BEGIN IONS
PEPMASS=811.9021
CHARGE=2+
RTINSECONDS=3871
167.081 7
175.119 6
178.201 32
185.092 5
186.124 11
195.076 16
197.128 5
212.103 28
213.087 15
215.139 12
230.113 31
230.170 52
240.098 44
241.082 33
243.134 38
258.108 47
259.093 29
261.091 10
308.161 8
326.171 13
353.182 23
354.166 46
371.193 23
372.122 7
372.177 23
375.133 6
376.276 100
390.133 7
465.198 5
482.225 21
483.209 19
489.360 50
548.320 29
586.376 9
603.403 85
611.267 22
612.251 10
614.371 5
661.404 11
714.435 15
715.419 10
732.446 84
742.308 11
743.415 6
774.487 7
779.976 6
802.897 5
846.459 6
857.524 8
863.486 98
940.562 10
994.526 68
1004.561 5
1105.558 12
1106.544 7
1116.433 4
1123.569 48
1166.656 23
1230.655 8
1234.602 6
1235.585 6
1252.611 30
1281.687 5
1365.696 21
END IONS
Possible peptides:
#1 QELEEMMENLK(tmt) | near certain, 99%
Error: +0.1 ppm
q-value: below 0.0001
Protein match: UDP-glucuronosyltransferase (Ugt1a5, B2RT14)
Location: 83-93
Measured neutral mass: 1621.790 Da
Stretches of unproven order: Q1-E2
Annotated peaks:
* 215.14 = internal EL-CO
* 230.11 = a2
* 230.17 = intact tag
* 240.10 = b2-H2O
* 241.08 = b2-NH3
* 243.13 = internal EL
* 258.11 = b2
* 259.09 = internal EE
* 261.09 = internal EM
* 353.18 = b3-H2O
* 354.17 = b3-NH3
* 371.19 = b3
* 372.12 = internal EEM-H2O
* 372.18 = internal ELE
* 375.13 = internal MEN
* 376.28 = y1
* 390.13 = internal EEM
* 482.23 = b4-H2O
* 483.21 = b4-NH3
* 489.36 = y2
* 586.38 = y3-NH3
* 603.40 = y3
* 611.27 = b5-H2O
* 612.25 = b5-NH3
* 714.44 = y4-H2O
* 715.42 = y4-NH3
* 732.45 = y4
* 742.31 = b6-H2O
* 802.90 = p-H2O²⁺
* 846.46 = y5-NH3
* 863.49 = y5
* 994.53 = y6
* 1105.56 = y7-H2O
* 1106.54 = y7-NH3
* 1116.43 = b9-H2O
* 1123.57 = y7
* 1234.60 = y8-H2O
* 1235.59 = y8-NH3
* 1252.61 = y8
* 1365.70 = y9

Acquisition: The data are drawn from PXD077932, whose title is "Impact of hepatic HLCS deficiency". Material from Mus musculus was analysed. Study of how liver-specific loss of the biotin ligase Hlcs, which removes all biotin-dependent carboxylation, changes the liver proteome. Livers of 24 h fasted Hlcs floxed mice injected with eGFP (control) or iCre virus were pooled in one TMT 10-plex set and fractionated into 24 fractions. Sample details: run type: fraction series; material: liver; genotype: Hlcs floxed; time: 24 h fasted; tmt mix: eGFP-injected control and iCre-injected Hlcs liver knockout; fraction: 23. The digest was prepared with trypsin. MS/MS on Orbitrap Fusion Lumos, fragmentation by HCD.